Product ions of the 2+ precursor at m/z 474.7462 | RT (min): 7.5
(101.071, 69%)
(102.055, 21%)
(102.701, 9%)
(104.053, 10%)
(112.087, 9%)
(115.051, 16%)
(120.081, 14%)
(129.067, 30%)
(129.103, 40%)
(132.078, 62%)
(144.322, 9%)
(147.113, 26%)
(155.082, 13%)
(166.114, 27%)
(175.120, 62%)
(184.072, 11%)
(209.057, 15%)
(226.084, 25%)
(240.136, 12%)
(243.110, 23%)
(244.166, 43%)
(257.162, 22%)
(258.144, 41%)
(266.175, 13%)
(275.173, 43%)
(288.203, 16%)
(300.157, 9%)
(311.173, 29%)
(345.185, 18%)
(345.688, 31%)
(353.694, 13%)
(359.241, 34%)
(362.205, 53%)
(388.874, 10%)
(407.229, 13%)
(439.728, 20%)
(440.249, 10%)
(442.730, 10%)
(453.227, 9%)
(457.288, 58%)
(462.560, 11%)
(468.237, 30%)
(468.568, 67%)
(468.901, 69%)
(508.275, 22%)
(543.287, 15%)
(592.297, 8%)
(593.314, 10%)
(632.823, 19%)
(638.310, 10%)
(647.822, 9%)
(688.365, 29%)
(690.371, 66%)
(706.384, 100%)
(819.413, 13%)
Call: NQPTTYPK (0.99)
Modifications: none
Molecular formula: C42H65N11O14
Error: +7.0 ppm
Matched intensity: 30%
Bonds covered: 5 of 7
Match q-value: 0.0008
Protein: Thiamine biosynthesis protein ThiS (C3Y92_06860, A0A4P6HLZ4)
Observed mass: 947.478 Da
Order not shown by the fragments: N1-Q2, P3-T4
Assignments: 706.38 = y6 | 101.07 = imm. Q | 244.17 = y2 | 129.10 = y1-H2O | 688.37 = y6-H2O | 147.11 = y1 | 226.08 = b2-NH3 | 243.11 = b2 | 508.28 = y4 | 345.19 = y6-NH3++ | 407.23 = y3 | 353.69 = y6++ | 300.16 = int PTT | 592.30 = y5-NH3

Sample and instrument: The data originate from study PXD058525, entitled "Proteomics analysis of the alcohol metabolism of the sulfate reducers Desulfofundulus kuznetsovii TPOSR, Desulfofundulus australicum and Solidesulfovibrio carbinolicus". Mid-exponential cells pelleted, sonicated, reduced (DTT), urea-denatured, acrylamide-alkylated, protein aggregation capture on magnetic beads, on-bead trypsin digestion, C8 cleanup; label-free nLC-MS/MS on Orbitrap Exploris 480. The sample: material: cells; genotype: wild type; treatment: electron donor: ethanol; dose: 20 mM; medium: sulfate basal medium with cobalt and vitamin B12; time: mid-exponential phase. Enzyme used for proteolysis: trypsin. Precursors were fragmented using HCD; instrument: Orbitrap Exploris 480.